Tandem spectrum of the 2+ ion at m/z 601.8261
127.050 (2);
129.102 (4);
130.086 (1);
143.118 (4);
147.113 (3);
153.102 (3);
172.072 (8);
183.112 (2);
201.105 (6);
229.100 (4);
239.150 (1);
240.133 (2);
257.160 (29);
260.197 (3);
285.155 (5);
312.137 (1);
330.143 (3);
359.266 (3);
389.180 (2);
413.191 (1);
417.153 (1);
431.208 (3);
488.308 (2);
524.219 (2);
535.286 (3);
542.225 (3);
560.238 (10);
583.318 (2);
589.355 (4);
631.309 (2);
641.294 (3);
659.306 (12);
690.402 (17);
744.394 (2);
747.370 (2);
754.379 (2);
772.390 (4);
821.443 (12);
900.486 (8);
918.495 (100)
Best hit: GGGLPMTTEVLK
ID confidence: 99%
Precursor mass error: -0.0 ppm
Cleavages seen: 9 of 11
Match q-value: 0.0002
Order not fixed by the main ion series: none
Ions assigned:
127.050 (2) [?];
129.102 (4) [y1-H2O];
130.086 (1) [y1-NH3];
143.118 (4) [?];
147.113 (3) [y1];
153.102 (3) [?];
172.072 (8) [b3];
183.112 (2) [?];
201.105 (6) [internal PM-CO];
229.100 (4) [internal PM];
239.150 (1) [?];
240.133 (2) [?];
257.160 (29) [a4];
260.197 (3) [y2];
285.155 (5) [b4];
312.137 (1) [?];
330.143 (3) [?];
359.266 (3) [y3];
389.180 (2) [?];
413.191 (1) [?];
417.153 (1) [?];
431.208 (3) [?];
488.308 (2) [y4];
524.219 (2) [?];
535.286 (3) [?];
542.225 (3) [?];
560.238 (10) [internal PMTTE];
583.318 (2) [?];
589.355 (4) [y5];
631.309 (2) [?];
641.294 (3) [?];
659.306 (12) [internal PMTTEV];
690.402 (17) [y6];
744.394 (2) [?];
747.370 (2) [?];
754.379 (2) [?];
772.390 (4) [?];
821.443 (12) [y7];
900.486 (8) [y8-H2O];
918.495 (100) [y8]

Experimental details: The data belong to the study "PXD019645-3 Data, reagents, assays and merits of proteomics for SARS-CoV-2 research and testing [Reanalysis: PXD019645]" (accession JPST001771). The sample: material: cells. Protease for the digest: trypsin. Measurements were performed with Orbitrap Fusion Lumos as the instrument.